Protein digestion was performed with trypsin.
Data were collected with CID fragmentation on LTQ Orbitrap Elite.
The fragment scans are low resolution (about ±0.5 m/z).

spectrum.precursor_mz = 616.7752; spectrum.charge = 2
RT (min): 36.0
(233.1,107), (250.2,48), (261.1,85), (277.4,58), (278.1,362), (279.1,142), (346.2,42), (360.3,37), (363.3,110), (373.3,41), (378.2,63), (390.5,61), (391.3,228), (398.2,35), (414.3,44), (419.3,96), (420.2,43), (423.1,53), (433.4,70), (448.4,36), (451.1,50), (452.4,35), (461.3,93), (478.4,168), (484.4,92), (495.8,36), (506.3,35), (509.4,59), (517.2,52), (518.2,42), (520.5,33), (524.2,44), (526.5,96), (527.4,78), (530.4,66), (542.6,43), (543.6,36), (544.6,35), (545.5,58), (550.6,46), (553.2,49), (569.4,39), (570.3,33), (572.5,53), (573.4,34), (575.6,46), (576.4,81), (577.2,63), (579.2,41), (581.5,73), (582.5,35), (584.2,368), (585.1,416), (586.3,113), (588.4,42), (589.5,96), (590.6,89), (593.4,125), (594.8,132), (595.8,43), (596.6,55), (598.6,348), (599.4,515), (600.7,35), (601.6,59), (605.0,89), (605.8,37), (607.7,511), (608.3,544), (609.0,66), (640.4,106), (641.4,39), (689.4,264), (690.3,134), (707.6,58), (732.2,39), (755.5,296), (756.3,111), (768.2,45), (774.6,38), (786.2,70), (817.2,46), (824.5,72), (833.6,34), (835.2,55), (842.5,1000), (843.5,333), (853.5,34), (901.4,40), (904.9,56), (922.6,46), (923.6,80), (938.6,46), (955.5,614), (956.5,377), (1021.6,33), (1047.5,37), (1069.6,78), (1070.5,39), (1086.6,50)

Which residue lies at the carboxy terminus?
K (lysine).

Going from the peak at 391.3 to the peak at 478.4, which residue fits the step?
The match is serine (S): gap 87.1, residue mass 87.0.

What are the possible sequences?
1) YNLSDNYSEK, very strong, 99%

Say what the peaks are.
y(7) at 842.5, y(8) at 955.5, precursor-H2O 2+ at 607.7, y(8) isotope at 956.5, b(2) at 278.1, y(7) isotope at 843.5, y(6) at 755.5, b(6)-H2O at 689.4, b(3) at 391.3, b(4) at 478.4, b(5) at 593.4, y(6) isotope at 756.3, y(3) or a(3) at 363.3, y(5) at 640.4, y(4) at 526.5, b(4)-NH3 at 461.3, b(2)-NH3 at 261.1, b(5)-NH3 at 576.4, y(7)-H2O at 824.5, y(4)-NH3 at 509.4, b(9) at 1086.6, a(2) at 250.2, b(3)-H2O at 373.3, y(5) isotope at 641.4, b(7)-NH3 at 853.5

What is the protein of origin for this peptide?
Tellurium resistance protein (terD_5, A0AAX3GWQ7), residues 155 to 164; it is shared, with other genes numbering 1.